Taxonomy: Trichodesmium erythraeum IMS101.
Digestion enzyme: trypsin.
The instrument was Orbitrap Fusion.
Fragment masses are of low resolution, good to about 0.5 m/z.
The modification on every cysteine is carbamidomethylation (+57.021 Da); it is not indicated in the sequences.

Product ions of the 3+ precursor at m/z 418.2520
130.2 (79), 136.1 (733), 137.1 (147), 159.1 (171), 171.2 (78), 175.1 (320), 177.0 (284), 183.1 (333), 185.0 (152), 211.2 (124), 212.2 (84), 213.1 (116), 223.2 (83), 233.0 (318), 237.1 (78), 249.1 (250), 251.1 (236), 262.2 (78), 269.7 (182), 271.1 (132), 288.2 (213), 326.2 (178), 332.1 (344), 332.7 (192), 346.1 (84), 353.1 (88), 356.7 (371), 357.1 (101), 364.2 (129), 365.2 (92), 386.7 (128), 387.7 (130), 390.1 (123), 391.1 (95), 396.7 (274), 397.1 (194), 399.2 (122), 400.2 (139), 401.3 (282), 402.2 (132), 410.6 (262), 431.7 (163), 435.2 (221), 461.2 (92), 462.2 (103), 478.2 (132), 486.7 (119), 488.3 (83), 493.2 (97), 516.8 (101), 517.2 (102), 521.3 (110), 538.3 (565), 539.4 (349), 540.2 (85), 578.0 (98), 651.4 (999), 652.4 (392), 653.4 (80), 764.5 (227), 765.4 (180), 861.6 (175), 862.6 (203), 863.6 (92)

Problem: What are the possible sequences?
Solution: LYDPILHILR
Confidence in the match: firm

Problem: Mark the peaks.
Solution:
  175.1 y1
  288.2 y2
  401.3 y3
  538.3 y4
  269.7 y4++
  651.4 y5
  764.5 y6
  861.6 y7
  271.1 y2-NH3
  521.3 y4-NH3
  249.1 a2
  364.2 a3
  461.2 a4
  326.2 y5++ or y8+++
  136.1 immonium Y
  652.4 y5 iso1